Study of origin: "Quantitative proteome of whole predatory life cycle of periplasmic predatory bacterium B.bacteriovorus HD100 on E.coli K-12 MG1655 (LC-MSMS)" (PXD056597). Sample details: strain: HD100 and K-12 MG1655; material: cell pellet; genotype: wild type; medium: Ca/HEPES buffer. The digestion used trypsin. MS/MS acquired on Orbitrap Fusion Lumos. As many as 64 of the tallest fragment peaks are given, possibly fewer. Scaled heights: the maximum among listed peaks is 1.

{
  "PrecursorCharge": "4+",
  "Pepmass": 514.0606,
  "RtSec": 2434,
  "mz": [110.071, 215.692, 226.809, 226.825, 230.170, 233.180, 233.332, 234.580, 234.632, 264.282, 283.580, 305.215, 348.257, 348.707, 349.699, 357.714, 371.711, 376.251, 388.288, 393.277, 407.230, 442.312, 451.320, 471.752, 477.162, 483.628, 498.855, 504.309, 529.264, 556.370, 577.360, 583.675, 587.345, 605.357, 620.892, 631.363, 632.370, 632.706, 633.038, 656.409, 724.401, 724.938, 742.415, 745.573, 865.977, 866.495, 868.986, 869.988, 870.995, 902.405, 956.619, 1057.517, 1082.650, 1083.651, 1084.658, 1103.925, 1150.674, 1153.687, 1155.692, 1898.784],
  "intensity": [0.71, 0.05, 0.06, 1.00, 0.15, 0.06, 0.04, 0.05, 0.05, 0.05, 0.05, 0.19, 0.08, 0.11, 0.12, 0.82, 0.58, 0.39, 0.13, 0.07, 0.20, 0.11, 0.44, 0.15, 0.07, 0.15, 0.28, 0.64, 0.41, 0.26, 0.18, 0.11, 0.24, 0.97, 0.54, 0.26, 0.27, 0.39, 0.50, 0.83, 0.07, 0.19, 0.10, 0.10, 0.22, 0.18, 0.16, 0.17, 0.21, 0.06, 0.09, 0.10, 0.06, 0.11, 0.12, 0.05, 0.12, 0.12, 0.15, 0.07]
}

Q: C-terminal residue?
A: The residue is lysine (K).

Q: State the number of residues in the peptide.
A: Residues: 10.

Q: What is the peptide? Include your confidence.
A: [TMTpro]-AQTHAEDLK[TMTpro]K[TMTpro] (prob. 99%)

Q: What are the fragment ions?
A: b3 (605.357), y6++ (656.409), H immonium (110.071), b2 (504.309), b4++ (371.711), y5++ (620.892), y1 (451.320), b7++ (529.264), b1 (376.251), y3++ (498.855), y4++ (556.370), b3-H2O (587.345), b5++ (407.230), tag ion (305.215), y7++ (724.938), a3 (577.360), b6++ (471.752), y7+++ (483.628), y2++ (442.312), b7 (1057.517), b4 (742.415), a1 (348.257), b4-H2O (724.401)

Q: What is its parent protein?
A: ATP synthase subunit b (atpF, Q6MGM3), residues 107 to 116.